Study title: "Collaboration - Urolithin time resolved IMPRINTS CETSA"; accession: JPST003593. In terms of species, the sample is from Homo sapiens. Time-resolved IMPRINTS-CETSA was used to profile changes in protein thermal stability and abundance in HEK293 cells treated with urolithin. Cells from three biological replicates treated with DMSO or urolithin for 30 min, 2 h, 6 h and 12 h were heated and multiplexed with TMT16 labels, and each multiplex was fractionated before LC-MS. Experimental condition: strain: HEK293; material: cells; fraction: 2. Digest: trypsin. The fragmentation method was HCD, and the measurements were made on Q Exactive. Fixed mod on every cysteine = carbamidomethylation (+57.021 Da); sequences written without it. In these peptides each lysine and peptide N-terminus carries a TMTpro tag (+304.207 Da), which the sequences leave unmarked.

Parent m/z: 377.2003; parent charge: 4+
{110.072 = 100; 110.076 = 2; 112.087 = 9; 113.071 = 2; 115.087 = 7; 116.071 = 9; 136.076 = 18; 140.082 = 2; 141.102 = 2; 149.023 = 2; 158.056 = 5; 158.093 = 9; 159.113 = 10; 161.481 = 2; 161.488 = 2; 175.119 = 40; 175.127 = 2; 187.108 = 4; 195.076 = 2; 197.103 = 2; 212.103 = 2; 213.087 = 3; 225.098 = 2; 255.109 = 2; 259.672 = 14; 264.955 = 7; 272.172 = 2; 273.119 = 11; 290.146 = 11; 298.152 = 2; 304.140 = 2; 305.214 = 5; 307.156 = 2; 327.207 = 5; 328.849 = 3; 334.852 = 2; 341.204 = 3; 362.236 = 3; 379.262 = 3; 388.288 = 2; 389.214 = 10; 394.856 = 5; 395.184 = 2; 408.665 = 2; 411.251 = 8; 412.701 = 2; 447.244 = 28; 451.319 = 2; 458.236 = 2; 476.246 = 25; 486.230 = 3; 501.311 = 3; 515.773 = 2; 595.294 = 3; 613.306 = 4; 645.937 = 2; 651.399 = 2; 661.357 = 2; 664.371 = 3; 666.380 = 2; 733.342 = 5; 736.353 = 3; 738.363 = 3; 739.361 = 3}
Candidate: GRYPDHSVDR
How sure: almost certain
Elemental formula: C58[13C]7H101N19[15N]2O20; Theoretical neutral mass: 1504.7707 Da; Mass error: +0.9 ppm; Intensity explained: 74%; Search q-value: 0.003; Protein: Scaffold attachment factor B1 (SAFB, Q15424); Position in protein: 755-764; Observed mass: 1504.772 Da
Peak annotations: 110.072 (H immonium), 112.087 (R-NH3 immonium), 136.076 (Y immonium), 158.093 (y1-NH3), 159.113 (internal-SV-CO), 175.119 (y1), 187.108 (internal-SV), 197.103 (internal-HS-CO), 213.087 (internal-PD), 225.098 (internal-HS), 259.672 (b2^2), 273.119 (y2-NH3), 290.146 (y2), 298.152 (y5-H2O^2), 305.214 (cleaved tag), 307.156 (y5^2), 341.204 (b3^2), 362.236 (b1), 389.214 (y3), 447.244 (b5^2), 458.236 (y4-H2O), 476.246 (y4), 501.311 (b2-NH3), 515.773 (b6^2), 595.294 (y5-H2O), 613.306 (y5), 664.371 (b3-NH3)